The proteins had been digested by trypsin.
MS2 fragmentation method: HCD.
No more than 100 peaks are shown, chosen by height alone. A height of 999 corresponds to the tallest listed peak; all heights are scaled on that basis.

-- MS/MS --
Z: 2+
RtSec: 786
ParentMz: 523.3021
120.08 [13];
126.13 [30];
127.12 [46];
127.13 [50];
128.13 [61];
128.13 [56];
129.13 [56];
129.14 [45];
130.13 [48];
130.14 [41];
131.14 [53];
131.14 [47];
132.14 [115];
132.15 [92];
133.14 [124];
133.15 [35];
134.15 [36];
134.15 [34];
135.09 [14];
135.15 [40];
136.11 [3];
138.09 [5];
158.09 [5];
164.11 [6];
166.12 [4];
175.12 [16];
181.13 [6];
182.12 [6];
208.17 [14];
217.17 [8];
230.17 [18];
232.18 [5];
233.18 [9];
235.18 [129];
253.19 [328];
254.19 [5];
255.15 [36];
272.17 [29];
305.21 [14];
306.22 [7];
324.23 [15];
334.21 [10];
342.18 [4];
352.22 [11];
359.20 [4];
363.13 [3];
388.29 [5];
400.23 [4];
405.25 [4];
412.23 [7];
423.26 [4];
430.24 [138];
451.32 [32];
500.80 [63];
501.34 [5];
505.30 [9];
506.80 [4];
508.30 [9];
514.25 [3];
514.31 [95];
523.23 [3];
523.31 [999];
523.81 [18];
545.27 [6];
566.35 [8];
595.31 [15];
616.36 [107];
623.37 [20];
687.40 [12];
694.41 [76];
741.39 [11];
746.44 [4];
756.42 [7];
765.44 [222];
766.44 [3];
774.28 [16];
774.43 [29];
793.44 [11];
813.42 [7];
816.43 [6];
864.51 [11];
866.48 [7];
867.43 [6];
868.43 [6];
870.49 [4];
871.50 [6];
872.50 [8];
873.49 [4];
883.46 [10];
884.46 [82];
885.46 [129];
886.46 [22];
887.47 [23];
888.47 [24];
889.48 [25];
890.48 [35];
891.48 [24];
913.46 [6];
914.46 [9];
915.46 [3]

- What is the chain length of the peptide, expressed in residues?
  Its length is 7 residues.

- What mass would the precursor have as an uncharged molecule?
  The calculation (m/z − 1.00728) × 2 returns 1044.590 Da.

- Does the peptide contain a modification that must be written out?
  Yes, this peptide has a TMTpro tag on the N-terminus.

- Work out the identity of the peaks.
  175.12 is y1 +R, 272.17 is y2 +P, 359.20 is y3 +S, 430.24 is y4 +A, 545.27 is y5 +D, 501.34 is b2 +[+304.2071]-PV, 616.36 is b3 +D, 687.40 is b4 +A, 774.43 is b5 +S, 158.09 is y1-NH3, 255.15 is y2-NH3, 342.18 is y3-NH3, 412.23 is y4-H2O, 756.42 is b5-H2O, 746.44 is a5, 305.21 is whole tag, 126.13 is reporter, 127.12 is reporter, 127.13 is reporter, 128.13 is reporter, 128.13 is reporter, 129.13 is reporter, 129.14 is reporter, 130.13 is reporter, 130.14 is reporter, 131.14 is reporter, 131.14 is reporter, 132.14 is reporter, 132.15 is reporter, 133.14 is reporter, 133.15 is reporter, 134.15 is reporter, 134.15 is reporter, 135.15 is reporter

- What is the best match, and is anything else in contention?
  [+304.2071]-PVDASPR
Match probability: 98%